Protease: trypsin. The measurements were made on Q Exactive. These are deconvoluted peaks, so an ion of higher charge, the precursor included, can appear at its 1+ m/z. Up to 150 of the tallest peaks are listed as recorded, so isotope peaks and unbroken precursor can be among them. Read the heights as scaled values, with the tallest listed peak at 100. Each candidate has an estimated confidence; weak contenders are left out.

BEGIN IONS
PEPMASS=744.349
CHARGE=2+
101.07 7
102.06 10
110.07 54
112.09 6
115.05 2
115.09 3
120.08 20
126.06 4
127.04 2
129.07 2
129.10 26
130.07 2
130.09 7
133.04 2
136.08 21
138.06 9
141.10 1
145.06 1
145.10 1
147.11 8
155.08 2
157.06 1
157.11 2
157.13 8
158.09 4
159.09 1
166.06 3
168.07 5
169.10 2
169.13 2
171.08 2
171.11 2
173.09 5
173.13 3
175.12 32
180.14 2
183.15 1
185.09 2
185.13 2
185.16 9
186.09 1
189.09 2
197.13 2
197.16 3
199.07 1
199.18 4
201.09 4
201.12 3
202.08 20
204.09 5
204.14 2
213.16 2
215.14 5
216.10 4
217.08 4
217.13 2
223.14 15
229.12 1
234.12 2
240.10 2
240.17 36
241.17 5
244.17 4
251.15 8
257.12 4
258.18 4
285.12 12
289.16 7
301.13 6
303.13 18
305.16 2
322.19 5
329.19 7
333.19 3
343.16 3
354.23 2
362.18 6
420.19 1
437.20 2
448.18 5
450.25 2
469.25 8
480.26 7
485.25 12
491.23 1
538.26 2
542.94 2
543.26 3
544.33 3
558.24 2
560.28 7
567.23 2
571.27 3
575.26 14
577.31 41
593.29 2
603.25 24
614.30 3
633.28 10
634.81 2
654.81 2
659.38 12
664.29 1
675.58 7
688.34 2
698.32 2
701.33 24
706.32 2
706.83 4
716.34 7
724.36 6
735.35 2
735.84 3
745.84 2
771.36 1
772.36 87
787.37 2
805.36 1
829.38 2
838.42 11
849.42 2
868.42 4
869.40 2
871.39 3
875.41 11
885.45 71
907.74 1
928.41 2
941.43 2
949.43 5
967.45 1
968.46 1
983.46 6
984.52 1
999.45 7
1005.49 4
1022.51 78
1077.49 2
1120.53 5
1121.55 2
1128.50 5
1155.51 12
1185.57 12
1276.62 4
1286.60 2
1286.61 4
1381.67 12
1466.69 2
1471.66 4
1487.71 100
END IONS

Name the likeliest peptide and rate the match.
SNTYHIASEYFR (prob. 0.99)

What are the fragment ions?
772.36 = y6+, 1022.51 = y8+, 885.45 = y7+, 110.07 = imm. H, 175.12 = y1+, 701.33 = y5+, 603.25 = b5+, 136.08 = imm. Y, 120.08 = imm. F, 202.08 = b2+, 303.13 = b3+, 575.26 = a5+, 485.25 = y3+, 1185.57 = y9+, 285.12 = b3-H2O+, 102.06 = imm. E, 157.13 = IA-CO internal, 251.15 = HI internal, 716.34 = b6+, 112.09 = imm. R-NH3, 301.13 = YH internal, 448.18 = b4-H2O+, 322.19 = y2+, 868.42 = y7-NH3+, 217.08 = SE internal, 158.09 = y1-NH3+, 1286.61 = y10+, 1005.49 = y8-NH3+, 216.10 = NT internal, 735.84 = parent-NH3++, 614.30 = y4+, 305.16 = y2-NH3+, 157.11 = y1-H2O+, 698.32 = b6-H2O+, 787.37 = b7+, 735.35 = parent-H2O++, 634.81 = y10-H2O++, 189.09 = SE-CO internal, 593.29 = y9++, 185.13 = IA internal, 199.07 = SE-H2O internal

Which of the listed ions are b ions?
b2, b3, b5, b6 and b7.

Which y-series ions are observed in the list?
y1, y2, y3, y4, y5, y6, y7, y8, y9 and y10.

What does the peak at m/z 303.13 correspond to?
The signal at m/z 303.13 corresponds to b3+, namely the first 3 residues (SNT), charge 1+.